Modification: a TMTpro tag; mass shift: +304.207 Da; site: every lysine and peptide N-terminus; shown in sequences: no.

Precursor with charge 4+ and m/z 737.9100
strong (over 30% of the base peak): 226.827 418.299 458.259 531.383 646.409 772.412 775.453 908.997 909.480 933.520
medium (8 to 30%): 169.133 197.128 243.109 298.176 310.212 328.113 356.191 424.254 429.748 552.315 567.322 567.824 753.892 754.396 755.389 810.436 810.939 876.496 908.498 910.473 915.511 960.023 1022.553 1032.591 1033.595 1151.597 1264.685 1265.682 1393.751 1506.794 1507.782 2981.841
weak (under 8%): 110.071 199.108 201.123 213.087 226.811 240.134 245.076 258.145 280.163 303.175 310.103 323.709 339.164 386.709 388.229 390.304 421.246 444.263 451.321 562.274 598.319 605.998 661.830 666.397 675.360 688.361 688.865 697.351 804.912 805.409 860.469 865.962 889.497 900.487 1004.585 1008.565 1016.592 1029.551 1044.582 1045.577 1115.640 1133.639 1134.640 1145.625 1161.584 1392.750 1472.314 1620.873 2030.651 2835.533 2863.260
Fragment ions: Imm-H = 110.071 | int. PV-CO = 169.133 | int. PV = 197.128 | int. TP = 199.108 | int. VT = 201.123 | int. TGV-H2O = 240.134 | int. NQ = 243.109 | int. DE = 245.076 | int. TGV = 258.145 | int. VTP-H2O = 280.163 | int. VTP = 298.176 | y2 = 303.175 | int. PVI = 310.212 | int. INQ = 356.191 | y6²⁺ = 386.709 | a1 = 390.304 | b1 = 418.299 | int. PVIN = 424.254 | b2 = 531.383 | int. PVINQ = 552.315 | y4 = 562.274 | y15³⁺ = 605.998 | b3 = 646.409 | y5 = 675.360 | y11-NH3²⁺ = 688.361 | y11-NH3²⁺ iso1 = 688.865 | y12²⁺ = 753.892 | y12²⁺ iso1 = 754.396 | y6-NH3 = 755.389 | y6 = 772.412 | b4 = 775.453 | y13²⁺ = 810.436 | b5 = 876.496 | y15²⁺ = 908.498 | y15²⁺ iso1 = 908.997 | y7 = 909.480 | b6-H2O = 915.511 | b6 = 933.520 | y17²⁺ = 1008.565 | y8 = 1022.553 | b7 = 1032.591 | b7 iso1 = 1033.595 | b8-H2O = 1115.640 | b8 = 1133.639 | b8 iso1 = 1134.640 | y9 = 1151.597 | y10 = 1264.685 | y11 = 1392.750 | y11 iso1 = 1393.751 | y12 = 1506.794
Peptide: LIDETGVTPVINQIELHPLMQQR
Estimated confidence: high, 99%
Not ruled out: none in contention
Molecular formula: C124[13C]7H219N33[15N]2O39S; Monoisotopic mass: 2947.6126 Da; Precursor error: -0.6 ppm; Cleavages seen: 19 of 22; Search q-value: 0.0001; Order not shown by the fragments: P9-V10, M20-Q21, Q22-R23

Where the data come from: The protein sample was treated with trypsin for digestion. The mass spectrometer was Orbitrap Fusion Lumos.